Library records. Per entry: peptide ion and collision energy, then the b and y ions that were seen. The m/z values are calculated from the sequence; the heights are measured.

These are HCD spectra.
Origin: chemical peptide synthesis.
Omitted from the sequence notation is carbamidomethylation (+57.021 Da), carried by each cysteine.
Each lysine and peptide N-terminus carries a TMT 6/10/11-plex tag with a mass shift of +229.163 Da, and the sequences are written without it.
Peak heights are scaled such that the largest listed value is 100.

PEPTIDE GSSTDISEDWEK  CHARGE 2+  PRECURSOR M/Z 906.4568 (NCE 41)
productMz 287.192 height 14.0 assignment b1
productMz 374.224 height 14.0 assignment b2
productMz 376.276 height 40.0 assignment y1
productMz 461.256 height 11.0 assignment b3
productMz 505.318 height 17.0 assignment y2
productMz 562.303 height 8.0 assignment b4
productMz 676.333 height 5.0 assignment y9(2+)
productMz 677.330 height 100.0 assignment b5
productMz 691.398 height 30.0 assignment y3
productMz 790.414 height 12.0 assignment b6
productMz 806.425 height 7.0 assignment y4
productMz 877.446 height 7.0 assignment b7
productMz 935.467 height 2.0 assignment y5
productMz 1006.489 height 5.0 assignment b8
productMz 1022.499 height 7.0 assignment y6
productMz 1121.516 height 22.0 assignment b9
productMz 1135.583 height 4.0 assignment y7
productMz 1250.610 height 1.0 assignment y8
productMz 1307.595 height 2.0 assignment b10
productMz 1436.638 height 2.0 assignment b11

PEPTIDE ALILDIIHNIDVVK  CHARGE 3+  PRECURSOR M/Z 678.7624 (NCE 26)
productMz 376.276 height 16.2 assignment y1
productMz 475.344 height 18.9 assignment y2
productMz 527.316 height 40.6 assignment y7(2+)
productMz 559.860 height 37.8 assignment b8(2+)
productMz 574.413 height 16.2 assignment y3
productMz 583.858 height 5.4 assignment y8(2+)
productMz 616.882 height 54.1 assignment b9(2+)
productMz 640.400 height 18.9 assignment y9(2+)
productMz 673.424 height 100.0 assignment b10(2+)
productMz 689.440 height 43.2 assignment y4
productMz 730.937 height 29.7 assignment b11(2+)
productMz 755.486 height 21.6 assignment b5
productMz 780.472 height 24.3 assignment b12(2+)
productMz 802.524 height 21.6 assignment y5
productMz 830.006 height 13.5 assignment b13(2+)
productMz 868.570 height 13.5 assignment b6
productMz 916.567 height 27.0 assignment y6
productMz 981.655 height 29.7 assignment b7
productMz 1053.625 height 5.4 assignment y7

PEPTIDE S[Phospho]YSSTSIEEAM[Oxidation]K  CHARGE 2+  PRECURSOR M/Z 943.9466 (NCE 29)
productMz 376.276 height 84.0 assignment y1
productMz 397.169 height 100.0 assignment b1
productMz 523.311 height 30.0 assignment y2
productMz 560.232 height 8.0 assignment b2
productMz 594.348 height 47.0 assignment y3
productMz 647.264 height 10.0 assignment b3
productMz 723.391 height 34.0 assignment y4
productMz 734.296 height 5.0 assignment b4
productMz 852.433 height 43.0 assignment y5
productMz 965.518 height 16.0 assignment y6
productMz 1035.460 height 6.0 assignment b7
productMz 1052.550 height 23.0 assignment y7
productMz 1153.597 height 17.0 assignment y8
productMz 1240.629 height 19.0 assignment y9
productMz 1293.545 height 14.0 assignment b9
productMz 1327.661 height 20.0 assignment y10
productMz 1364.582 height 13.0 assignment b10
productMz 1490.725 height 21.0 assignment y11

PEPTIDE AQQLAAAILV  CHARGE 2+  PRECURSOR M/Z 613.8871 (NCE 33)
productMz 231.170 height 24.6 assignment y2
productMz 429.266 height 1.4 assignment b2
productMz 557.324 height 11.6 assignment b3
productMz 670.409 height 13.0 assignment b4
productMz 741.446 height 18.8 assignment b5
productMz 812.483 height 29.0 assignment b6
productMz 883.520 height 100.0 assignment b7
productMz 996.604 height 27.5 assignment b8

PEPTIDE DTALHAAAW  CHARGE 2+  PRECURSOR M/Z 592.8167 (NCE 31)
productMz 205.097 height 6.0 assignment y1
productMz 276.134 height 5.0 assignment y2
productMz 345.197 height 2.0 assignment b1
productMz 384.216 height 100.0 assignment b5(2+)
productMz 419.735 height 86.0 assignment b6(2+)
productMz 446.245 height 3.0 assignment b2
productMz 455.253 height 68.0 assignment b7(2+)
productMz 490.772 height 23.0 assignment b8(2+)
productMz 517.282 height 12.0 assignment b3
productMz 555.267 height 2.0 assignment y5
productMz 630.366 height 61.0 assignment b4
productMz 767.425 height 7.0 assignment b5
productMz 838.462 height 3.0 assignment b6
productMz 909.499 height 1.0 assignment b7

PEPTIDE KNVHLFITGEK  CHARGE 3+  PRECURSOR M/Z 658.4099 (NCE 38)
productMz 294.218 height 3.0 assignment b1(2+)
productMz 351.239 height 10.0 assignment b2(2+)
productMz 376.276 height 29.0 assignment y1
productMz 400.773 height 25.0 assignment b3(2+)
productMz 469.303 height 100.0 assignment b4(2+)
productMz 505.318 height 6.0 assignment y2
productMz 525.845 height 55.0 assignment b5(2+)
productMz 562.340 height 23.0 assignment y3
productMz 587.428 height 5.0 assignment b1
productMz 599.379 height 39.0 assignment b6(2+)
productMz 655.921 height 6.0 assignment b7(2+)
productMz 663.387 height 41.0 assignment y4
productMz 701.471 height 8.0 assignment b2
productMz 706.445 height 3.0 assignment b8(2+)
productMz 776.472 height 20.0 assignment y5
productMz 800.539 height 8.0 assignment b3
productMz 923.540 height 26.0 assignment y6
productMz 937.598 height 3.0 assignment b4
productMz 1036.624 height 9.0 assignment y7
productMz 1173.683 height 4.0 assignment y8

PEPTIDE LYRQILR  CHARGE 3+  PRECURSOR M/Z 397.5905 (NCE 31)
productMz 175.119 height 100.0 assignment y1
productMz 201.147 height 2.0 assignment y3(2+)
productMz 265.176 height 1.0 assignment y4(2+)
productMz 288.203 height 46.0 assignment y2
productMz 331.713 height 56.0 assignment b3(2+)
productMz 343.254 height 66.0 assignment b1
productMz 395.742 height 45.0 assignment b4(2+)
productMz 401.287 height 37.0 assignment y3
productMz 424.759 height 21.0 assignment y6(2+)
productMz 452.284 height 51.0 assignment b5(2+)
productMz 506.318 height 34.0 assignment b2
productMz 508.826 height 40.0 assignment b6(2+)
productMz 529.346 height 43.0 assignment y4
productMz 662.419 height 9.0 assignment b3
productMz 790.477 height 1.0 assignment b4
productMz 903.561 height 3.0 assignment b5